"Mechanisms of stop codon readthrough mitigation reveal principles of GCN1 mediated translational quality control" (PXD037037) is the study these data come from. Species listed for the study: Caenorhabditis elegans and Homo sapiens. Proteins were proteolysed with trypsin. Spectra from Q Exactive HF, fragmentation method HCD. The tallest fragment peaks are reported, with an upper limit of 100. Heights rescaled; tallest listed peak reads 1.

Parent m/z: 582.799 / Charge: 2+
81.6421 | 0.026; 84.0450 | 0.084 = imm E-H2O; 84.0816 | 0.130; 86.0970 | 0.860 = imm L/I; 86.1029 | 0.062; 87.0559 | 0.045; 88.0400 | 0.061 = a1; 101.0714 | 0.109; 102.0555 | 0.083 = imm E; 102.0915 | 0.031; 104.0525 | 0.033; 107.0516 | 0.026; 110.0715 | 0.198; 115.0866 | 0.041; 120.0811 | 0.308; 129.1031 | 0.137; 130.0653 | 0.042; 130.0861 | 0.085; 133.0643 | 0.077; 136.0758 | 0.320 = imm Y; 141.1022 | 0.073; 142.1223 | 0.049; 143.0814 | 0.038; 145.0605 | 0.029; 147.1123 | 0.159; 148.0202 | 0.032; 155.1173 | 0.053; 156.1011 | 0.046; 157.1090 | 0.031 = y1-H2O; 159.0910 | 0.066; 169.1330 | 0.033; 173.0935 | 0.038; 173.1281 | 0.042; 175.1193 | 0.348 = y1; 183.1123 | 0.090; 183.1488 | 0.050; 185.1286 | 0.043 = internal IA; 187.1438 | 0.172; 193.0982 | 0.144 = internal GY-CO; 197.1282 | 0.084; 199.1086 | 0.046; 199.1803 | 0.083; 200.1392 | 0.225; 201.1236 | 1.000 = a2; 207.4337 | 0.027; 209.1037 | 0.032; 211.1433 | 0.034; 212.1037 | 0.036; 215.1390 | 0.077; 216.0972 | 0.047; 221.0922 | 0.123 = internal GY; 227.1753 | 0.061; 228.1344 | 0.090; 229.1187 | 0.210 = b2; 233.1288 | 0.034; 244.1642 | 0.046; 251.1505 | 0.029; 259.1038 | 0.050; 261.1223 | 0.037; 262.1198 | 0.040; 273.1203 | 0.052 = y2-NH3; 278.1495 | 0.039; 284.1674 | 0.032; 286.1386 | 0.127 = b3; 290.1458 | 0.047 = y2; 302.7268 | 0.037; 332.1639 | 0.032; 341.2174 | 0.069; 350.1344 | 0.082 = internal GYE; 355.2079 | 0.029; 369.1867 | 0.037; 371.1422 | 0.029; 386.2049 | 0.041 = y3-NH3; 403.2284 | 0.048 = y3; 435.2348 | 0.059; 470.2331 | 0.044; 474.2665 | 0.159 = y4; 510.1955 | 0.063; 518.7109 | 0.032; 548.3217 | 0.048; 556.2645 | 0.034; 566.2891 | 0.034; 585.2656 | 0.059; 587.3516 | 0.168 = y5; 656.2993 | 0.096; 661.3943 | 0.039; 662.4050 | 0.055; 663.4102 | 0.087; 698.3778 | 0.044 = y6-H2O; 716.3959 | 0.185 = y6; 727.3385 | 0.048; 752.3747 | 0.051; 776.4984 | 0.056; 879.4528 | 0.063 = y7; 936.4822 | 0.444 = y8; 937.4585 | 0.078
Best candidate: DIGYEIALDR
Probability correct: 0.99
Alternative assignments: none close
Chemical formula: C51H81N13O18; Theoretical neutral mass: 1163.5823 Da; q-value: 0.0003; Source protein: Saccharopine dehydrogenase (aass-1, U4PFH6); Species: Caenorhabditis elegans; Residues the ladder does not order: D1-I2